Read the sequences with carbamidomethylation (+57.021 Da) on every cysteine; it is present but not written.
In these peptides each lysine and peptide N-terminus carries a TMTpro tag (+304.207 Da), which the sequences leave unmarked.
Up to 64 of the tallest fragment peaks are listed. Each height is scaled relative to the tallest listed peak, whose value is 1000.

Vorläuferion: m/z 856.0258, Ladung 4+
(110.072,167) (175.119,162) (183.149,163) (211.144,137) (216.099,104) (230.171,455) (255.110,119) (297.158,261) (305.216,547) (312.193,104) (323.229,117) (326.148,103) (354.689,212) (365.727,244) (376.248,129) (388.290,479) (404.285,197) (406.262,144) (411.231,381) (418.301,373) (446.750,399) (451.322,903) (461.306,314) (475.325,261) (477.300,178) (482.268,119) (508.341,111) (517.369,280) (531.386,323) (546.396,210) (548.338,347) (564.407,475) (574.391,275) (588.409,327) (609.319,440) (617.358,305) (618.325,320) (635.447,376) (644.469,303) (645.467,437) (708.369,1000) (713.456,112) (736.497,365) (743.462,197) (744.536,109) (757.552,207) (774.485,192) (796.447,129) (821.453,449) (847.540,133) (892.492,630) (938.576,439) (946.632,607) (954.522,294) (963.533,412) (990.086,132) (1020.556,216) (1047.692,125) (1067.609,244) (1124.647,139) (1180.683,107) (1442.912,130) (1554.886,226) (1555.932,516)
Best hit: TAACLAAGNTVVIKPAQVTPLTALK (confidence 90%)
Mods: only the fixed ones
Theoretical neutral mass: 3420.0360 Da
Mass error: +11.1 ppm
Bonds covered: 15 of 24
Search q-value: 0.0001
From protein: Cytosolic 10-formyltetrahydrofolate dehydrogenase (Aldh1l1, Q8R0Y6)
Position in protein: 584-608
Protein's organism: Mus musculus
Neutral mass: 3420.074 Da
Order taken from the database: N9-K14, P15-V18, P20-L21
Explained peaks: PAQ internal 297.158 | cleaved tag 305.216 | TPL internal 312.193 | b1 406.262 | y1 451.322 | b2 477.300 | y2-H2O 546.396 | b3 548.338 | y2 564.407 | y3 635.447 | VIK internal 645.467 | b4 708.369 | y4 736.497 | VVIK internal 744.536 | b5 821.453 | b6 892.492 | y6 946.632 | b7 963.533 | b14²⁺ 990.086 | b8 1020.556 | y7 1047.692 | y11 1442.912
Looks chimeric with: LLLLGTSNSGK [z=2] - y2 508.341 | b2 531.386 | b3 644.469 | b4 757.552 | y5 796.447 | y7 954.522 | y8 1067.609 | y9 1180.683

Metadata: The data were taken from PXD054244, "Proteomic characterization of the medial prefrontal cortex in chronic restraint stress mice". The sample comes from Mus musculus. Experimental condition: material: medial prefrontal cortex. Protease used: trypsin. Recorded on Orbitrap Fusion Lumos.